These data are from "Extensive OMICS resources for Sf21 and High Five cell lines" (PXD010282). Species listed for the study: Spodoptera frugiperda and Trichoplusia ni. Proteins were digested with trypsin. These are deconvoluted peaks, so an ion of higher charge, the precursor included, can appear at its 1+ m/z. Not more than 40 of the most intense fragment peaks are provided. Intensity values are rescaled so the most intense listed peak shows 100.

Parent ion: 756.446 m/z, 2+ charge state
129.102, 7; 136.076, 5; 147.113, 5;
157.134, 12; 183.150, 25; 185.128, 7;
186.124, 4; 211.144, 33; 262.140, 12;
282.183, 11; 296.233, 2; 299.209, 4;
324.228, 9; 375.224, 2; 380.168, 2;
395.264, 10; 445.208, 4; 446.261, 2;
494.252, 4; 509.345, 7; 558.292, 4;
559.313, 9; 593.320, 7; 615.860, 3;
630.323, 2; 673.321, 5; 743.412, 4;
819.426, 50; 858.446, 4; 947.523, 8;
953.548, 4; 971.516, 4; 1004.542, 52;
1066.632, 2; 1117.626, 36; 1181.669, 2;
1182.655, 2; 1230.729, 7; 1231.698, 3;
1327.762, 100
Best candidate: ALPLIGKPEFALDK
Posterior probability: 99%
Also possible: -
Mods: none; Elemental formula: C72H118N16O19; Monoisotopic mass: 1510.8759 Da; Protein's organism: Trichoplusia ni; Measured neutral mass: 1510.877 Da
Fragment matches: 147.11 -> y_1, 262.14 -> y_2, 375.22 -> y_3, 446.26 -> y_4, 819.43 -> y_7, 947.52 -> y_8, 1004.54 -> y_9, 1117.63 -> y_10, 559.31 -> y_10^2, 615.86 -> y_11^2, 1327.76 -> y_12, 185.13 -> b_2, 282.18 -> b_3, 395.26 -> b_4, 1066.63 -> b_10, 129.10 -> y_1-18, 157.13 -> a_2, 183.15 -> internal-LP-28, 186.12 -> internal-GK, 211.14 -> internal-LP, 299.21 -> internal-IGK, 324.23 -> internal-LPL, 445.21 -> internal-PEFA, 509.35 -> internal-PLIGK, 558.29 -> internal-PEFAL, 673.32 -> internal-PEFALD